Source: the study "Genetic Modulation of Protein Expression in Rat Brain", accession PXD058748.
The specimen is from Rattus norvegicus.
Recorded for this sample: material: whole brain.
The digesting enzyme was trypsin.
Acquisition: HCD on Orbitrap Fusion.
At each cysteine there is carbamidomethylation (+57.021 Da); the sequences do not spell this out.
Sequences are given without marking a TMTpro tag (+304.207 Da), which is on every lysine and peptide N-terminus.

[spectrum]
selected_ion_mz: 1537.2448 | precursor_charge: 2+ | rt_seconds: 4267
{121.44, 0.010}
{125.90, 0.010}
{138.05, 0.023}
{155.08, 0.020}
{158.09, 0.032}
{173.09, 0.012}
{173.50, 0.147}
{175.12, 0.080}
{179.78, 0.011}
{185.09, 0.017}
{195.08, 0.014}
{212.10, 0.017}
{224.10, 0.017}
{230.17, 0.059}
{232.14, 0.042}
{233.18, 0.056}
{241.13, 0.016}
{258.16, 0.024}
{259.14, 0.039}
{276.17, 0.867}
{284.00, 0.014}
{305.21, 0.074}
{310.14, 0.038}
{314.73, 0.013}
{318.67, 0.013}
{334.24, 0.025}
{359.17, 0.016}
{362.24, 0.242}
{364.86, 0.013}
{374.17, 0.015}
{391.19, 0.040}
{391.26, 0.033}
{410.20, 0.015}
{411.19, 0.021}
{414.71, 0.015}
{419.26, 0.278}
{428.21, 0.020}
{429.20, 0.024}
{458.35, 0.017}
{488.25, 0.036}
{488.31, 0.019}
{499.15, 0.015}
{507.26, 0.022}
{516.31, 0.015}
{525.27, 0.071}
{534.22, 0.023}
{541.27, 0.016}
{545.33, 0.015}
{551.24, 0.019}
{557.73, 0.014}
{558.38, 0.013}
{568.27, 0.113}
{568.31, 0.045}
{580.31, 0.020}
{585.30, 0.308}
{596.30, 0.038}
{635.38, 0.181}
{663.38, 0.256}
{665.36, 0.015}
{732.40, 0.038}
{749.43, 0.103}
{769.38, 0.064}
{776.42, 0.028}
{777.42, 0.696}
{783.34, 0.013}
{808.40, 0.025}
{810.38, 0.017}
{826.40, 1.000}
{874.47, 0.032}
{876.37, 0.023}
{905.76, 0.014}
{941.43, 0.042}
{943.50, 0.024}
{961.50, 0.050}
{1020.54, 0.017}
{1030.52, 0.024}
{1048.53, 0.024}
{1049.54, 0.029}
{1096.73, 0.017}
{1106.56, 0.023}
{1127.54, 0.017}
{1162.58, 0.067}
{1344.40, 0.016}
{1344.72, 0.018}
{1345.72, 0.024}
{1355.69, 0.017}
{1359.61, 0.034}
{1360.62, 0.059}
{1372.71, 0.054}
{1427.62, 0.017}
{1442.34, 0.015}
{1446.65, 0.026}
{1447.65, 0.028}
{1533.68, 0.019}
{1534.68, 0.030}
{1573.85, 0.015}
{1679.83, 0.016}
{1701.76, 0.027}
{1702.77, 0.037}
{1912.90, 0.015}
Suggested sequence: GGPFNPSSGGPLPASSPSSFDGPSPPDTR (firm, 99%)
Mods: only the fixed ones
Elemental formula: C128[13C]7H202N34[15N]2O46
Monoisotopic mass: 3072.4749 Da
Mass error: +0.0 ppm
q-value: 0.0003
Order taken from the database: P11-L12, P13-A14, P17-F20, P23-S24
Fragment annotation: 155.08 [int GP], 158.09 [y1-NH3], 175.12 [y1], 185.09 [int PS], 212.10 [int NP], 258.16 [y2-H2O], 259.14 [y2-NH3], 276.17 [y2], 305.21 [intact tag], 310.14 [int PPD], 334.24 [a1], 359.17 [int PFN], 362.24 [b1], 374.17 [y3-NH3], 391.19 [y3], 391.26 [a2], 411.19 [int PPDT], 419.26 [b2], 488.25 [y4], 488.31 [a3], 516.31 [b3], 534.22 [int PSSFD], 568.27 [y5-NH3], 585.30 [y5], 635.38 [a4], 663.38 [b4], 749.43 [a5], 769.38 [y7], 777.42 [b5], 808.40 [y8-H2O], 826.40 [y8], 874.47 [b6], 941.43 [y9], 943.50 [b7-H2O], 961.50 [b7], 1020.54 [a8], 1030.52 [b8-H2O], 1048.53 [b8], 1049.54 [b8 13C], 1162.58 [b10], 1344.72 [a12], 1345.72 [a12 13C], 1355.69 [b12-NH3], 1359.61 [y13], 1372.71 [b12], 1446.65 [y14], 1447.65 [y14 13C], 1533.68 [y15], 1534.68 [y15 13C], 1701.76 [y17], 1702.77 [y17 13C]